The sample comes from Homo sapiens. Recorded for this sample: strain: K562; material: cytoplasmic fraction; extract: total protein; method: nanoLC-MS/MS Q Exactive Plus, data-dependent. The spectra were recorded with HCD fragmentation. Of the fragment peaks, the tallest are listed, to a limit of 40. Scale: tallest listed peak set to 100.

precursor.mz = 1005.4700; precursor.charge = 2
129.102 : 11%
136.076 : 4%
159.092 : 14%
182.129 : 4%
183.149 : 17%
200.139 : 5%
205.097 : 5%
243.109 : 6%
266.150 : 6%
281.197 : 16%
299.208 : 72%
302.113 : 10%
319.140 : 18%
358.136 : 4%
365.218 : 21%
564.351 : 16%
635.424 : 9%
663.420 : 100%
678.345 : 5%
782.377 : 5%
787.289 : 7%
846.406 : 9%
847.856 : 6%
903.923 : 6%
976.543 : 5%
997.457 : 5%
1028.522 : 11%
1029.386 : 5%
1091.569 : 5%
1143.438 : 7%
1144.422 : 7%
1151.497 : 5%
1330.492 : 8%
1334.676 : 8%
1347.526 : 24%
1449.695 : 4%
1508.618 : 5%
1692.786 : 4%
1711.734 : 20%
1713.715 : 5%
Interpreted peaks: W immonium = 159.092 | b2-H2O = 182.129 | b2 = 200.139 | y1 = 205.097 | int(NQ) = 243.109 | int(PPA) = 266.150 | b3-H2O = 281.197 | b3 = 299.208 | y2-NH3 = 302.113 | y2 = 319.140 | int(DNQ) = 358.136 | int(AVPP) = 365.218 | b6 = 564.351 | a7 = 635.424 | b7 = 663.420 | b15++ = 782.377 | b16++ = 846.406 | b10 = 976.543 | b11 = 1091.569 | y11-NH3 = 1330.492 | b13 = 1334.676 | y11 = 1347.526 | b14 = 1449.695 | y15 = 1711.734
Candidate: KAVPPAVPTDDGWDNQNW
Chance of being right: 99%
Calculated mass: 2008.9279 Da; Matched intensity: 78%; Cleavages seen: 11 of 17; Protein: ADP-ribosylation factor GTPase-activating protein 1 (ARFGAP1, Q8N6T3); Residues: 389-406; Measured neutral mass: 2008.925 Da; Order taken from the database: K1-A2, P4-A6, P8-D10, G12-W13